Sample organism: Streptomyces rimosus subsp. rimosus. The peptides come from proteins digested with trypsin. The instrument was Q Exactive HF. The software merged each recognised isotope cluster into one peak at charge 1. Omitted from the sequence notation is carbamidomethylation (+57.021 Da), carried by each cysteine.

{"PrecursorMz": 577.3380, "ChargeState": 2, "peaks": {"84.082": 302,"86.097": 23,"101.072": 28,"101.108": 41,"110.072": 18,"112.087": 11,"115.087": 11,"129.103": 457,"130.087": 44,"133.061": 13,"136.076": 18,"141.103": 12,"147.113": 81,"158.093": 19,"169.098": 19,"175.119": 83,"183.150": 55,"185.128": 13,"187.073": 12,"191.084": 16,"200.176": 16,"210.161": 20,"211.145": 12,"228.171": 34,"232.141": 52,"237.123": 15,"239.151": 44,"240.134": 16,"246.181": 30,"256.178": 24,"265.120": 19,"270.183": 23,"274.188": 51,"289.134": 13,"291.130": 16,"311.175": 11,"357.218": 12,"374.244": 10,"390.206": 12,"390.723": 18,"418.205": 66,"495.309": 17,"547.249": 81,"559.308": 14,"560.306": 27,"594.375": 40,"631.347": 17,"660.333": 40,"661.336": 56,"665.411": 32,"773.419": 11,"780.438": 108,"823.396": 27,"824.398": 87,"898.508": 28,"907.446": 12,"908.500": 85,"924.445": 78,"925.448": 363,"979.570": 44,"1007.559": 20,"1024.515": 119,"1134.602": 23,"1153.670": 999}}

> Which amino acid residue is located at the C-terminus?
Lysine (K)

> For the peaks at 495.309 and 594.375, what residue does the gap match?
The gap amounts to 99.066; the matching residue is valine (V) at residue mass 99.068.

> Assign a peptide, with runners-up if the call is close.
VRPAAVADQVK (0.99)

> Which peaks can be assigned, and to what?
84.08 immonium K-NH3, 101.07 immonium Q, 101.11 immonium K, 112.09 immonium R-NH3, 129.10 y1-H2O, 130.09 y1-NH3, 147.11 y1, 228.17 y2-H2O, 239.15 b2-NH3, 246.18 y2, 256.18 b2, 357.22 y3-NH3, 374.24 y3, 390.72 b8²⁺, 495.31 b5, 560.31 y5, 594.38 b6, 665.41 b7, 780.44 b8, 898.51 y9, 908.50 b9, 979.57 a10, 1007.56 b10, 1153.67 precursor

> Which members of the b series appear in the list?
b2, b5, b6, b7, b8, b9 and b10.